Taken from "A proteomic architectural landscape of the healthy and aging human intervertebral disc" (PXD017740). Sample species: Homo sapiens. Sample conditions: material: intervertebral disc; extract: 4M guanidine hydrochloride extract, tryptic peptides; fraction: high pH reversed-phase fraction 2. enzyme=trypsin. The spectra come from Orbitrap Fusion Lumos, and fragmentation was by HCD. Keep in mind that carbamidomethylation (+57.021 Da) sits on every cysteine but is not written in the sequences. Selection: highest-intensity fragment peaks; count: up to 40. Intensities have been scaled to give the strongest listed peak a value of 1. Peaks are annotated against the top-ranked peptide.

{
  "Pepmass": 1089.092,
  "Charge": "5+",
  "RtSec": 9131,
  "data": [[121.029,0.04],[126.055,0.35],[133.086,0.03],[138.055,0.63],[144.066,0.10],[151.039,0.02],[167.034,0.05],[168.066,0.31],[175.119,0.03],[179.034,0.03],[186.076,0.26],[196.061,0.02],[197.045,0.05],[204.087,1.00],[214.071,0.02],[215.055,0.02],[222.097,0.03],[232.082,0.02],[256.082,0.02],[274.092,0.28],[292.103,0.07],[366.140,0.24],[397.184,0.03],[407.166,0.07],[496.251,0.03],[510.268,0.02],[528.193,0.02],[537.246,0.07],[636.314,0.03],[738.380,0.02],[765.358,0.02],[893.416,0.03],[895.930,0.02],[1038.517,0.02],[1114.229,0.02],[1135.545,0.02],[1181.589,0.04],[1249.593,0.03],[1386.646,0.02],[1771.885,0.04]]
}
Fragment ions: nothing assigned
Rank 1: no peptide assigned